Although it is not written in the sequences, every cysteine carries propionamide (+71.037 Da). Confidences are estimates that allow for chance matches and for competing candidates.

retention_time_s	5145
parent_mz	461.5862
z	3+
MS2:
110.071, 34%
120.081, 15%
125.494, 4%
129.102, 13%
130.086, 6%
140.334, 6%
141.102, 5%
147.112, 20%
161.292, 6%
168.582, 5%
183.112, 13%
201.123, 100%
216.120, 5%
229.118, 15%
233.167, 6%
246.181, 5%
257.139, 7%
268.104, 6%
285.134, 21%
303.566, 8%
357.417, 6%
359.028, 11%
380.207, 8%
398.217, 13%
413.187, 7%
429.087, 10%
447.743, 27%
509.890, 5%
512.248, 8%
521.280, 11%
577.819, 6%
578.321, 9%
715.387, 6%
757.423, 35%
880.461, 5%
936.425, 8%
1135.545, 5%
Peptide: DLLFHPEWVVK, 99%
Molecular formula: C68H99N15O16; Monoisotopic mass: 1381.7394 Da; Explained intensity: 70%; Bonds covered: 6 of 10; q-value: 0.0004; Order taken from the database: D1-L2, P6-V9
Assigned peaks: 110.071 (imm(H)), 120.081 (imm(F)), 129.102 (y1-H2O), 130.086 (y1-NH3), 147.112 (y1), 201.123 (a2), 229.118 (b2), 246.181 (y2), 257.139 (FH-CO internal), 285.134 (FH internal), 398.217 (LFH internal), 447.743 (y7 2+), 512.248 (PEWV internal), 521.280 (y8 2+), 577.819 (y9 2+), 757.423 (y6)

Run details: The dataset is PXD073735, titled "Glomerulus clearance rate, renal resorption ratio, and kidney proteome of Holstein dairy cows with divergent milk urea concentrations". The origin of the sample is Bos taurus. Experimental condition: strain: German Holstein; material: kidney cortex and medulla; medium: total mixed ration, 15% crude protein. Digest: trypsin. The measurements were made on Q Exactive HF.